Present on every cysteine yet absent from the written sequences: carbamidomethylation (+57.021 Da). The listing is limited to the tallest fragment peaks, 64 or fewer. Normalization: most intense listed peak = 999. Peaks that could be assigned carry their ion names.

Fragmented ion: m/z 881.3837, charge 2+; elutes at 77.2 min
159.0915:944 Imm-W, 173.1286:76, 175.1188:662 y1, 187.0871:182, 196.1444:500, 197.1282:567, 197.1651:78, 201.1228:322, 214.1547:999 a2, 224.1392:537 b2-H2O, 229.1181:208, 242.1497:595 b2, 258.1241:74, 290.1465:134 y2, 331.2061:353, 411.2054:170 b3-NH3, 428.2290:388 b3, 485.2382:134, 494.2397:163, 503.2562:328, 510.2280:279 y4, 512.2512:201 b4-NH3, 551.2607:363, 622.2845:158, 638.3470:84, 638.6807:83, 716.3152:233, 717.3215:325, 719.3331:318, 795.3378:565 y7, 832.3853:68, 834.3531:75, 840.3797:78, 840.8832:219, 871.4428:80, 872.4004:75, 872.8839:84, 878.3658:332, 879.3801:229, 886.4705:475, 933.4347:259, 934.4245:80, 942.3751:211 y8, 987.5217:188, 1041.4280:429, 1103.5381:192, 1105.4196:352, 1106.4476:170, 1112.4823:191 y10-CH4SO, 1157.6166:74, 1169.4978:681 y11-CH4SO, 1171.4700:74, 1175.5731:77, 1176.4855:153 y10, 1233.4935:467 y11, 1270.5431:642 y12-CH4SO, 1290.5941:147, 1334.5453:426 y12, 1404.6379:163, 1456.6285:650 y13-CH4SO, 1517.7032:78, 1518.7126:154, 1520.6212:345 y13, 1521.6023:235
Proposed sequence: QLWTGAYM[Oxidation]GNNGYDR
Chance of being right: 99%
Mods: oxidation on M8
Formula: C76H108N22O25S
Calculated mass: 1760.7577 Da
Cleavages seen: 9 of 14
Protein match: NADH-dependent flavin oxidoreductase, Oye family (SPO2615, Q5LQ81)
Protein positions: 282-296
Organism: Ruegeria pomeroyi
Observed mass: 1760.753 Da
Order not shown by the fragments: Q1-L2, A6-Y7, G9-N11, G12-Y13

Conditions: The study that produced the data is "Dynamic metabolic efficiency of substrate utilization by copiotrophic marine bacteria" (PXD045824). The study covers Alteromonas macleodii and Ruegeria pomeroyi DSS-3. Sample conditions: strain: DSS-3; material: cells; medium: acetate. The peptides come from proteins digested with trypsin. The mass spectrometer used for acquisition was Orbitrap Fusion.